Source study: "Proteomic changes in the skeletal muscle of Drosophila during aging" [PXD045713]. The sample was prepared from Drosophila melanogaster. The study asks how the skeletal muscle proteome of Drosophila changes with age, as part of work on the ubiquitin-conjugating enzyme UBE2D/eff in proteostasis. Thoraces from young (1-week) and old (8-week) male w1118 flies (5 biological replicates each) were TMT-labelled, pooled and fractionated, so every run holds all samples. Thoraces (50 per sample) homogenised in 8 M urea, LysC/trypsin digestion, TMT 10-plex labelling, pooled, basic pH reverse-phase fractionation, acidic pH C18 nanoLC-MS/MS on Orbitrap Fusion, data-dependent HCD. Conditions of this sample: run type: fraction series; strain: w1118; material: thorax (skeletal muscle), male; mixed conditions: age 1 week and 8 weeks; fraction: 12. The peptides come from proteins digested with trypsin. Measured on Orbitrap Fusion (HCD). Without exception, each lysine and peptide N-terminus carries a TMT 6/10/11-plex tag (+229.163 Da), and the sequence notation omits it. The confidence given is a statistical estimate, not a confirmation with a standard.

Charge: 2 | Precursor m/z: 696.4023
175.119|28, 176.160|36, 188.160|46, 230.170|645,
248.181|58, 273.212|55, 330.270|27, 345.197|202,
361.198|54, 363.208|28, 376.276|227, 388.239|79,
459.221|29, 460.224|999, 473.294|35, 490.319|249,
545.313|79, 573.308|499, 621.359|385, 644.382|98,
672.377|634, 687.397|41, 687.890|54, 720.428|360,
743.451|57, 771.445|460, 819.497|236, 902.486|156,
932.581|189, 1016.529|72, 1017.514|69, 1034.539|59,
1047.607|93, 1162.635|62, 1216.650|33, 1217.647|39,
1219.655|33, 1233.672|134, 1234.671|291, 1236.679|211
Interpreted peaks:
376.276 → y(1)+
490.319 → y(2)+
621.359 → y(3)+
720.428 → y(4)+
819.497 → y(5)+
932.581 → y(6)+
1047.607 → y(7)+
345.197 → b(1)+
460.224 → b(2)+
573.308 → b(3)+
672.377 → b(4)+
771.445 → b(5)+
902.486 → b(6)+
1016.529 → b(7)+
473.294 → y(2)-NH3+
545.313 → a(3)+
644.382 → a(4)+
743.451 → a(5)+
687.397 → precursor-H2O++
687.890 → precursor-NH3++
230.170 → tag ion
ID: DDIVVMNK (prob. 99%)
Mass error: +0.3 ppm
Intensity explained: 81%
Backbone bonds with an ion: 7 of 7
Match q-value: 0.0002
From protein: LD05679p (Lipt1, Q8SX78)
Residues: 178-185
Observed mass: 1390.790 Da
Order not fixed by the main ion series: none